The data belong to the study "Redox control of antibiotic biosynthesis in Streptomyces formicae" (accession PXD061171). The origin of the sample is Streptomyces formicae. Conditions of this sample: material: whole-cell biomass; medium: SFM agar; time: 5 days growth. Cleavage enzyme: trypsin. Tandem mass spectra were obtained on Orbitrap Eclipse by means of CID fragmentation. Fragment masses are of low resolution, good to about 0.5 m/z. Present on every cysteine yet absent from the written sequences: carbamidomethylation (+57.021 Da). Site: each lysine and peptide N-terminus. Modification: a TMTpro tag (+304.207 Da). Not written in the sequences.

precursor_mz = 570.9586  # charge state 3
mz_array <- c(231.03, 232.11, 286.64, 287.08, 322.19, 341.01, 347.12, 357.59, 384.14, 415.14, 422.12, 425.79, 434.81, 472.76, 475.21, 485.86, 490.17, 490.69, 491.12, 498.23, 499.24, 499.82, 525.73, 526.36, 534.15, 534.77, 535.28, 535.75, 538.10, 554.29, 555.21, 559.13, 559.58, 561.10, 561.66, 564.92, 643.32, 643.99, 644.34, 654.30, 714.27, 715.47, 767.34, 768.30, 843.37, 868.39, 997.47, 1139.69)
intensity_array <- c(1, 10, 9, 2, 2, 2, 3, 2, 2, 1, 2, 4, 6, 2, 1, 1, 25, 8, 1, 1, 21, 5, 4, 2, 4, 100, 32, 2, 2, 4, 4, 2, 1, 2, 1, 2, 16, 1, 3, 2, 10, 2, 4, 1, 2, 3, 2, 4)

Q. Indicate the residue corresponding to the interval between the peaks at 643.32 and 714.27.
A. That is a gap of 70.95, so it matches alanine (A) (residue mass 71.04).

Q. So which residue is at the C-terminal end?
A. R = arginine.

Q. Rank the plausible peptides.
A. YGELTEAAPQDGR
Probability: 0.99

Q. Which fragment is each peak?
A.
* 232.11 = y2
* 347.12 = y3
* 286.64 = y5^2+
* 643.32 = y6
* 714.27 = y7
* 357.59 = y7^2+
* 843.37 = y8
* 654.30 = b3
* 767.34 = b4
* 868.39 = b5
* 997.47 = b6
* 499.24 = b6^2+
* 534.77 = b7^2+
* 1139.69 = b8
* 554.29 = y5-18
* 555.21 = y5-17
* 490.17 = b6-18^2+
* 525.73 = b7-18^2+
* 564.92 = precursor-18^3+
* 715.47 = y7 M+1
* 768.30 = b4 M+1

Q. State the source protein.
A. Rhodanese domain-containing protein (KY5_4106, A0A291QCB9), residues 50 to 62.

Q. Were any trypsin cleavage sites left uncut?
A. There are none.

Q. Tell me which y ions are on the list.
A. y2, y3, y5, y6, y7 and y8.

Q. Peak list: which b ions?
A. b3, b4, b5, b6, b7 and b8.